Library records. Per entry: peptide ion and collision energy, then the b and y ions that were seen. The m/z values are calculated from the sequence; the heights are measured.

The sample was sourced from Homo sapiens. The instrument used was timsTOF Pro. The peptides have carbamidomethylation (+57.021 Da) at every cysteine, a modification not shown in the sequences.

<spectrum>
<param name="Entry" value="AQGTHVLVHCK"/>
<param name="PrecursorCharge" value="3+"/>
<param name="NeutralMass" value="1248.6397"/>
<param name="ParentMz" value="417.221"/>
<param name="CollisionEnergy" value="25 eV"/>
<productMz>307.143 444.202 446.745 525.779 543.271 656.355 755.423</productMz>
<relInt>234 999 513 288 378 630 288</relInt>
<ann>"y2" "y3" "y7^2" "y9^2" "y4" "y5" "y6"</ann>
</spectrum>

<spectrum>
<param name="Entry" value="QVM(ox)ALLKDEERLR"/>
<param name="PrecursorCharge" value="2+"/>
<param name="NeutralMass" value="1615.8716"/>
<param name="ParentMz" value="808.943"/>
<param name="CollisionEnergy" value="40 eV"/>
<productMz>288.203 444.304 446.207 573.347 672.375 702.389 817.416 915.497 945.511 1044.539 1173.582 1442.767</productMz>
<relInt>155 999 126 299 356 316 247 138 230 195 281 235</relInt>
<ann>"y2" "y3" "b4" "y4" "b6" "y5" "y6" "b8" "y7" "b9" "b10" "b12"</ann>
</spectrum>

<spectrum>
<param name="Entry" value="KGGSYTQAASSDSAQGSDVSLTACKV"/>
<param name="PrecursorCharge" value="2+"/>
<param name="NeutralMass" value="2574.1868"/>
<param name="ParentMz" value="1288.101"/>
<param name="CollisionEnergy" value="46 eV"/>
<productMz>578.297 793.384 864.421 877.481 1153.512 1698.720</productMz>
<relInt>661 588 529 999 147 808</relInt>
<ann>"y5" "b8" "b9" "y8" "b12" "b18"</ann>
</spectrum>

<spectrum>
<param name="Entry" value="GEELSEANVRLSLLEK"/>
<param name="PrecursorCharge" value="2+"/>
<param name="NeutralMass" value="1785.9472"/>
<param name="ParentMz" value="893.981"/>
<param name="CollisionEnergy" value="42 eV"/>
<productMz>276.155 389.239 502.324 589.356 702.440 1085.522 1198.606 1398.722</productMz>
<relInt>450 966 999 733 816 383 416 183</relInt>
<ann>"y2" "y3" "y4" "y5" "y6" "b10" "b11" "b13"</ann>
</spectrum>

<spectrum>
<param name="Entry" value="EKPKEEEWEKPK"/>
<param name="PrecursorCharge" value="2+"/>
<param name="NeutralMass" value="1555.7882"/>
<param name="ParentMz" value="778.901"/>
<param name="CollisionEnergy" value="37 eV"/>
<productMz>244.166 372.261 483.293 501.303 687.382 741.378 816.425 870.420 945.468 1056.500 1074.510 1185.542 1202.605 1299.658 1313.637</productMz>
<relInt>258 474 999 391 803 103 453 247 330 278 103 381 577 474 371</relInt>
<ann>"y2" "y3" "b4" "y4" "y5" "b6" "y6" "b7" "y7" "b8" "y8" "b9" "y9" "y10" "b10"</ann>
</spectrum>

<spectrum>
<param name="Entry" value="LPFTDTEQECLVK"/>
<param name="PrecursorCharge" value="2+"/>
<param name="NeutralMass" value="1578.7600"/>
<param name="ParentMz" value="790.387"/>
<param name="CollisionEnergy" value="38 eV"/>
<productMz>211.144 246.181 358.213 459.260 519.296 574.287 648.339 675.335 776.397 804.377 905.440 932.436 1006.487 1061.479 1121.514 1222.562 1369.630 1466.683</productMz>
<relInt>801 814 740 555 284 999 247 271 148 308 789 136 493 284 530 308 173 136</relInt>
<ann>"b2" "y2" "b3" "b4" "y4" "b5" "y5" "b6" "y6" "b7" "y7" "b8" "y8" "b9" "y9" "y10" "y11" "y12"</ann>
</spectrum>

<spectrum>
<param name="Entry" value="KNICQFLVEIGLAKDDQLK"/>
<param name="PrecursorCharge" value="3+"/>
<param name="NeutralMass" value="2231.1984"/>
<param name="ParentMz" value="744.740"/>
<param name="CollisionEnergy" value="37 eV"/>
<productMz>243.145 260.197 356.229 373.706 388.255 396.197 409.224 452.739 465.766 494.277 502.273 503.282 516.260 550.819 566.795 615.340 618.309 623.337 644.318 651.847 664.875 721.417 743.908 746.404 791.387 794.951 817.441 904.471 930.525 938.995 987.012 987.547 995.538 1003.539 1043.554 1052.559 1100.631 1132.582 1229.674 1302.688 1328.742</productMz>
<relInt>221 337 415 551 214 337 285 331 253 143 337 474 584 318 253 156 655 272 415 363 285 298 513 999 649 376 714 448 519 344 311 480 545 441 298 376 136 162 195 149 272</relInt>
<ann>"b2" "y2" "b3" "y6^2" "y3" "b6^2" "y7^2" "b7^2" "y8^2" "y9^2" "b8^2" "y4" "b4" "y10^2" "b9^2" "y11^2" "y5" "b10^2" "b5" "b11^2" "y12^2" "y13^2" "b13^2" "y6" "b6" "y14^2" "y7" "b7" "y8" "y16^2" "b17^2" "y9" "y17^2" "b8" "b18^2" "y18^2" "y10" "b9" "y11" "b11" "y12"</ann>
</spectrum>

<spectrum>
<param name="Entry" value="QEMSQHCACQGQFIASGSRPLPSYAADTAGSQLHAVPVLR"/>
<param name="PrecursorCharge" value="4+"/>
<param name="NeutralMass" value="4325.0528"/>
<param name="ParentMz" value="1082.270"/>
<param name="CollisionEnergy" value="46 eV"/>
<productMz>396.248 452.790 484.324 516.819 560.335 583.393 588.846 604.240 624.365 654.430 659.242 674.888 723.271 732.402 741.298 791.489 888.866 901.329 904.573 977.013 1082.081 1082.459 1119.663 1311.193</productMz>
<relInt>359 359 661 331 310 289 401 239 267 70 633 380 317 218 211 176 443 324 302 295 999 274 77 70</relInt>
<ann>"y7^2" "y8^2" "y4" "y9^2" "y10^2" "y5" "y11^2" "b5" "y12^2" "y6" "b11^2" "y13^2" "b12^2" "y14^2" "b6" "y7" "b15^2" "b7" "y8" "y19^2" "y21^2" "b19^2" "y10" "y26^2"</ann>
</spectrum>

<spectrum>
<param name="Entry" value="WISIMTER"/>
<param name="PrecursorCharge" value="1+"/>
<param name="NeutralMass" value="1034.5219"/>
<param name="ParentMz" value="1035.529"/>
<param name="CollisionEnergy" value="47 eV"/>
<productMz>300.171 387.203 405.209 536.250 631.327 861.417</productMz>
<relInt>790 999 388 731 164 328</relInt>
<ann>"b2" "b3" "y3" "y4" "b5" "b7"</ann>
</spectrum>

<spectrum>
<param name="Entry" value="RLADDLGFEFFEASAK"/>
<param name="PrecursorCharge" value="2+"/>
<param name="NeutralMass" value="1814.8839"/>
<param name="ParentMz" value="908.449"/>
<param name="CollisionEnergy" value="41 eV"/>
<productMz>456.257 505.262 571.283 652.330 684.367 1017.500 1245.615</productMz>
<relInt>999 696 222 474 767 484 222</relInt>
<ann>"b4" "y5" "b5" "y6" "b6" "b9" "y11"</ann>
</spectrum>